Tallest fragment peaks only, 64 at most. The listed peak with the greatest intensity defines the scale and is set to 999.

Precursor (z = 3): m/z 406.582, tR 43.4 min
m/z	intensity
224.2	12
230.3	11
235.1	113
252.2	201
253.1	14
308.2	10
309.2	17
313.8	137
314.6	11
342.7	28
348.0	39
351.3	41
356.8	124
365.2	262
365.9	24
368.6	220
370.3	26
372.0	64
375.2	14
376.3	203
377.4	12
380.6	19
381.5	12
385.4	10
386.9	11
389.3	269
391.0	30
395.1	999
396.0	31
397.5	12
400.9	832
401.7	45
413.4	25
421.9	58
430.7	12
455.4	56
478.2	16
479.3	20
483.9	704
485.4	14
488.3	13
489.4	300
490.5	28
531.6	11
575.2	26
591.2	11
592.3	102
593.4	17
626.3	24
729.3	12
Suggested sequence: NHGVALHLK[+229.1629] (99%)
Molecular formula: C52[13C]4H93N16[15N]O13
Intensity explained: 63%
Organism: Paratrimastix pyriformis
Annotation: {"376.3": "y1", "489.4": "y2", "626.3": "y3", "313.8": "y3^2", "370.3": "y4^2", "455.4": "y6^2", "483.9": "y7^2", "368.6": "y8^3", "252.2": "b2", "479.3": "b5", "592.3": "b6", "365.2": "b7^2", "421.9": "b8^2", "235.1": "b2-NH3", "400.9": "parent-H2O^3", "377.4": "y1 iso1", "490.5": "y2 iso1", "593.4": "b6 iso1"}

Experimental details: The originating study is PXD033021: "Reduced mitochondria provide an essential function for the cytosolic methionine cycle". The origin of the sample is Paratrimastix pyriformis. Conditions of this sample: material: cells; tmt channels: differential centrifugation subcellular fractions (LOPIT). Peptides were generated by digestion with trypsin. Instrument = Orbitrap Fusion; fragmentation = CID. Fragment m/z values are accurate only to about 0.5.